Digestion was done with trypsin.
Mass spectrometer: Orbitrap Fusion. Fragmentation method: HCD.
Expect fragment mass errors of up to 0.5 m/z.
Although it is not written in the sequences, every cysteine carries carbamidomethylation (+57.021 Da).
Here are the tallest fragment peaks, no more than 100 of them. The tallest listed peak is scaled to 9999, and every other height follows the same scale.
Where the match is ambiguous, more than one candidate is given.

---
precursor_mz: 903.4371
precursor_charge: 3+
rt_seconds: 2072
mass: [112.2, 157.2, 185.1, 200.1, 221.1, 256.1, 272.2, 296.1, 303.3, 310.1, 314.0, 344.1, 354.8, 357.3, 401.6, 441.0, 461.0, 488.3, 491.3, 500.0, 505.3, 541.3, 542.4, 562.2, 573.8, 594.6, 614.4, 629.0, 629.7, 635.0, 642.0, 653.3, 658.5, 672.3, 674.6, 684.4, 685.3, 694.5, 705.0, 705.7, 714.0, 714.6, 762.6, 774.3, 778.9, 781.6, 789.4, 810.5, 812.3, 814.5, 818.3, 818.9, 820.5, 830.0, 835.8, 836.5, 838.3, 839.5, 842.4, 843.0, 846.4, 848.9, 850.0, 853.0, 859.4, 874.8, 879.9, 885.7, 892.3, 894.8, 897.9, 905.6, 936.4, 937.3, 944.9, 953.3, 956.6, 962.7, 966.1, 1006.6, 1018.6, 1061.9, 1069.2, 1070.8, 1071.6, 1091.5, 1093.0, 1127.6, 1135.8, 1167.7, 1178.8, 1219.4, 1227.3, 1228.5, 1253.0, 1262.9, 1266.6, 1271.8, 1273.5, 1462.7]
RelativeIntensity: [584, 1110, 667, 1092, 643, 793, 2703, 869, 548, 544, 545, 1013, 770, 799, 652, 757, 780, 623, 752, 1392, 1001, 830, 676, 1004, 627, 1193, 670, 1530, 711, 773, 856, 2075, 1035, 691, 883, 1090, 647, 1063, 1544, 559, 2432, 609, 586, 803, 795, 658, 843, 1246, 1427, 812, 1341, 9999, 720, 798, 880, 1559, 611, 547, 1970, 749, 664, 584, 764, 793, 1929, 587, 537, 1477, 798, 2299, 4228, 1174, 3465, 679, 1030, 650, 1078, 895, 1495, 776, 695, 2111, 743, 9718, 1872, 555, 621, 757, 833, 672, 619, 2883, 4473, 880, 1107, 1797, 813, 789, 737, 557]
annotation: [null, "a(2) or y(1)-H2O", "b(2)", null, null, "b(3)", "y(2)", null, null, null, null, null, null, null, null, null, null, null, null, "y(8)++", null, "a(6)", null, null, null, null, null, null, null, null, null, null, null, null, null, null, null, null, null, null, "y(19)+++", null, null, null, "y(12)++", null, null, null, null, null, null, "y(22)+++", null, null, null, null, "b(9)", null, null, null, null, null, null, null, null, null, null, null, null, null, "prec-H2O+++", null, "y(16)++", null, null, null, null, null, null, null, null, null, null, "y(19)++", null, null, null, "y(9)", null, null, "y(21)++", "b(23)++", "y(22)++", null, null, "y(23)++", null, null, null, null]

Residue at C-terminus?
Residue: arginine (R).

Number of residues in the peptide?
It contains 25 residues.

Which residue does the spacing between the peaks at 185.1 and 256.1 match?
A difference of 71.0 is observed; it matches alanine (A), residue mass 71.0.

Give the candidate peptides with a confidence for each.
#1 SPAPSEPGDIGSGWDKEKPSREEPR (0.99)

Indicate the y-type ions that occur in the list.
y2, y8, y9, y12, y16, y19, y21, y22 and y23.

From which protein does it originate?
Uncharacterized protein (TK0001_5205, A0A1P8QK16), residues 35 to 59.

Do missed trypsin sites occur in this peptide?
Number missed: 2, directly after K16 and R21.